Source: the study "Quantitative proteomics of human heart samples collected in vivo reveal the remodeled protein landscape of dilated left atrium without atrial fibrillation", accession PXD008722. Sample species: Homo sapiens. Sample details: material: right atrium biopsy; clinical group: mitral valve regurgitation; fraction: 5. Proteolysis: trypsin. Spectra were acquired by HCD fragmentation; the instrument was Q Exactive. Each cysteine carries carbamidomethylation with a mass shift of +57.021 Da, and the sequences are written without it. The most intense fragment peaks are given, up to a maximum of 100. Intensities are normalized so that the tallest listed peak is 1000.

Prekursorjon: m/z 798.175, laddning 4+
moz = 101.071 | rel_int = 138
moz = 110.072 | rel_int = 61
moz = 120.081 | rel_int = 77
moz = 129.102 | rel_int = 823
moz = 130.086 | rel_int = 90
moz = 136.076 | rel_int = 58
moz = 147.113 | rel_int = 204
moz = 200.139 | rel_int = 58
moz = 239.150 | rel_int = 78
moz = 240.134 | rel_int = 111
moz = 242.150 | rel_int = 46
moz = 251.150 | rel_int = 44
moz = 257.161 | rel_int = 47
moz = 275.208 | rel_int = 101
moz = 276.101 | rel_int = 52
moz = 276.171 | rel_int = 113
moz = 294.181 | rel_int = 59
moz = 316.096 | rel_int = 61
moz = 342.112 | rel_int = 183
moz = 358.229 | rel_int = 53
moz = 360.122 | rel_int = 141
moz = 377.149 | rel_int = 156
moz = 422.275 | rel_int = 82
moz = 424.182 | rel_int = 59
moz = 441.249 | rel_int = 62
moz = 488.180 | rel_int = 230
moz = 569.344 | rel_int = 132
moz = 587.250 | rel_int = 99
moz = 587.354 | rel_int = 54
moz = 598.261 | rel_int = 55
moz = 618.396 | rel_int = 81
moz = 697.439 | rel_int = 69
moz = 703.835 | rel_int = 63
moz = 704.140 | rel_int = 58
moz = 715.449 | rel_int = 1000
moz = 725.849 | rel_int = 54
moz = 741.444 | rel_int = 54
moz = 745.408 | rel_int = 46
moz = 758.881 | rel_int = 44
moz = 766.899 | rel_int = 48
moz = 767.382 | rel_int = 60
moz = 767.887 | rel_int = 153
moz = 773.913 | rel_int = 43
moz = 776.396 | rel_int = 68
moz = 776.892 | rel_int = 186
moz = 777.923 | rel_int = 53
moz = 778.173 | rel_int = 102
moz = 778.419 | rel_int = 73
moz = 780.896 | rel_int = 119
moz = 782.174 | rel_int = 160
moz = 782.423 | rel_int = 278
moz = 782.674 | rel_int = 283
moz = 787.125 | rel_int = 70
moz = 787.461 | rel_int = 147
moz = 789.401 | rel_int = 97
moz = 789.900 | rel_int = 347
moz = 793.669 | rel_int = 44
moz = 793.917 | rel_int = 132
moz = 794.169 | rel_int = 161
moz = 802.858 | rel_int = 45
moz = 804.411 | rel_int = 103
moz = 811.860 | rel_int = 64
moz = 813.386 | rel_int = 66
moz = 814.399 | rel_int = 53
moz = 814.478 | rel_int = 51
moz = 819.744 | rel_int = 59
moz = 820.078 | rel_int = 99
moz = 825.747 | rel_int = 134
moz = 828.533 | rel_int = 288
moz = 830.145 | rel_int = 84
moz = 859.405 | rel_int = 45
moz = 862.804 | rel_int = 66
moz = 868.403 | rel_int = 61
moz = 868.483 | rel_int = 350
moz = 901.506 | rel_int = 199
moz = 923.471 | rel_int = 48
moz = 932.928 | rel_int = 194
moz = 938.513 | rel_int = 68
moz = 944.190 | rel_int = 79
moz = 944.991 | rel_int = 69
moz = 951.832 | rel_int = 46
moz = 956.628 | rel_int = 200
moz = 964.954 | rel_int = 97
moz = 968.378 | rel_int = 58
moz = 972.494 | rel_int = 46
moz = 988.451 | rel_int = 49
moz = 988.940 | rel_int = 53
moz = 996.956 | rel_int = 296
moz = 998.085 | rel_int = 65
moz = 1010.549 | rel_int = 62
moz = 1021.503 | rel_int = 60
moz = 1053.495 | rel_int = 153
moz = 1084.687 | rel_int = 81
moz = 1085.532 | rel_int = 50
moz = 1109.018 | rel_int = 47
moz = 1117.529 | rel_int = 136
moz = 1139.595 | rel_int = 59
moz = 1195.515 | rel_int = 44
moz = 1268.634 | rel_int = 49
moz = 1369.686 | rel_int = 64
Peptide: [Gln->pyro-Glu]-QTM[Oxidation]QVDEHARPQTTLEQLQKLPPVFKK [secure]
Modified residues: cyclisation to pyroglutamate on the N-terminus and oxidation on M3; Bonds covered: 19 of 26; Source protein: 3-ketoacyl-CoA thiolase, mitochondrial (ACAA2, P42765); Protein positions: 215-241; Measured neutral mass: 3188.671 Da; Order not fixed by the main ion series: Q1-M3, A9-R10, P11-T14, P23-V24
Explained peaks: 101.071 -> Imm-Q | 110.072 -> Imm-H | 120.081 -> Imm-F | 129.102 -> y1-H2O | 130.086 -> y1-NH3 | 147.113 -> y1 | 242.150 -> int. QL | 257.161 -> int. QK | 275.208 -> y2 | 276.101 -> int. M[Oxidation]Q | 276.171 -> int. FK | 294.181 -> int. PPV | 342.112 -> b3-H2O | 358.229 -> y6++ | 360.122 -> b3 | 377.149 -> int. TM[Oxidation]Q | 422.275 -> y3 | 424.182 -> b4-CH4SO | 441.249 -> int. PPVF | 488.180 -> b4 | 569.344 -> int. PPVFK | 587.250 -> b5 | 598.261 -> b10++ | 618.396 -> y5 | 715.449 -> y6 | 741.444 -> y19+++ | 782.174 -> precursor-CH4SO++++ | 782.423 -> precursor-CH4SO++++ 13C | 782.674 -> precursor-CH4SO++++ 13C2 | 787.125 -> y20+++ | 787.461 -> y20+++ 13C | 793.669 -> precursor-H2O++++ | 793.917 -> precursor-NH3++++ | 794.169 -> precursor-NH3++++ 13C | 802.858 -> b14-H2O++ | 811.860 -> b14++ | 825.747 -> b21+++ | 828.533 -> y7 | 830.145 -> y21+++ | 859.405 -> b15-H2O++ | 868.403 -> b15++ | 868.483 -> y22+++ | 901.506 -> y23+++ | 923.471 -> b24+++ | 932.928 -> b16++ | 944.190 -> y24+++ | 956.628 -> y8 | 968.378 -> b8 | 972.494 -> b25+++ | 988.451 -> b17-NH3++ | 996.956 -> b17++ | 998.085 -> y17++ | 1053.495 -> b18++ | 1084.687 -> y9 | 1109.018 -> b19-NH3++ | 1117.529 -> b19++ | 1195.515 -> b10